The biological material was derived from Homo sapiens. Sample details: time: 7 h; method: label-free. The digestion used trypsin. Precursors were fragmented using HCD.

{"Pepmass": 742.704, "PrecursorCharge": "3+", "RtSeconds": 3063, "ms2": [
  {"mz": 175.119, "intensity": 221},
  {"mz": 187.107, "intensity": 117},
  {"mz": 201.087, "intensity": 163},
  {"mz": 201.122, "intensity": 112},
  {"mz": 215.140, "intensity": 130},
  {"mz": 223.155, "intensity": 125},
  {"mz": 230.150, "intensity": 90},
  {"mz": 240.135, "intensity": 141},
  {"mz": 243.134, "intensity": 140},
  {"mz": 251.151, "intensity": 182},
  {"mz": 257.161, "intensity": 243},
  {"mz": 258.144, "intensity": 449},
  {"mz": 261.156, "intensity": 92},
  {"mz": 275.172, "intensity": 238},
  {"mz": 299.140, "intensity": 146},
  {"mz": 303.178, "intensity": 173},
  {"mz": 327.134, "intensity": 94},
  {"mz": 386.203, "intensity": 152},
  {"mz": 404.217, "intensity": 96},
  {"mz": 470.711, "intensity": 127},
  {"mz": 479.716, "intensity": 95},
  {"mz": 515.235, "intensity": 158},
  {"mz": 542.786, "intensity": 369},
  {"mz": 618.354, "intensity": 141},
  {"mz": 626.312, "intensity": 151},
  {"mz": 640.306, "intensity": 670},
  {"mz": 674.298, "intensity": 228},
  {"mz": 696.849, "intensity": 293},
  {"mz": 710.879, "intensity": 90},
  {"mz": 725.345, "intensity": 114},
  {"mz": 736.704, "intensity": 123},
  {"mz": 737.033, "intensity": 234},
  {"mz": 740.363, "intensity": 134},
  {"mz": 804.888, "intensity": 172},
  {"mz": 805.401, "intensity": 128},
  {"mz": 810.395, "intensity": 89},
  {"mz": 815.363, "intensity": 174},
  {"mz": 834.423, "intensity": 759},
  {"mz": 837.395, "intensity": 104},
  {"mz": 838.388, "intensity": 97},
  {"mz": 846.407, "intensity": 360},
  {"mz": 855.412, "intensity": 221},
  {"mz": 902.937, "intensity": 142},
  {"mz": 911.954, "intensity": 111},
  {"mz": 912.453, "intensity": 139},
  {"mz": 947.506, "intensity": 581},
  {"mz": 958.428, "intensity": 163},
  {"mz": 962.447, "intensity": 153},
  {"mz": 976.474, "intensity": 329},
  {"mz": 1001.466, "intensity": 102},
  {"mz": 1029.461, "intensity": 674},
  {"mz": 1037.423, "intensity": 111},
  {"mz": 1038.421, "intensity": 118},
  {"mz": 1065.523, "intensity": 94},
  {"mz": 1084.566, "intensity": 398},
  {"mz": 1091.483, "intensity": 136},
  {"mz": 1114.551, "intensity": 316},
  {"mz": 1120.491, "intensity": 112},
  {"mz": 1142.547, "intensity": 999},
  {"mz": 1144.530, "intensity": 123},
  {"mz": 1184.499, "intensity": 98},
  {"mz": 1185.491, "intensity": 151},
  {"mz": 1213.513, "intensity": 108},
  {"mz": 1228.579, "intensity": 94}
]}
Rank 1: ERQEEQSAAIHISETLEQK
Chance of being right: 99%
Molecular formula: C92H152N28O36
Intensity explained: 70%
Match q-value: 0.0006
Source protein: Band 4.1-like protein 3 (EPB41L3, Q9Y2J2)
Position in protein: 925-943
Organism: Homo sapiens
Observed mass: 2225.090 Da
Order taken from the database: E1-A8, Q18-K19
Marked peaks: 201.122 = int. IS; 215.140 = int. TL; 223.155 = int. IH-CO; 243.134 = int. LE; 251.151 = int. IH; 257.161 = y2-H2O; 258.144 = y2-NH3; 275.172 = y2; 386.203 = y3-H2O; 404.217 = y3; 470.711 = b8-H2O 2+; 479.716 = b8 2+; 515.235 = b9 2+; 542.786 = y9 2+; 640.306 = b11 2+; 696.849 = b12 2+; 736.704 = precursor-H2O 3+; 737.033 = precursor-NH3 3+; 740.363 = b13 2+; 804.888 = b14 2+; 834.423 = y7; 846.407 = b15-H2O 2+; 855.412 = b15 2+; 911.954 = b16 2+; 912.453 = b16 2+ M+1; 947.506 = y8; 958.428 = b8; 976.474 = b17 2+; 1001.466 = a9; 1029.461 = b9; 1084.566 = y9; 1114.551 = a10; 1142.547 = b10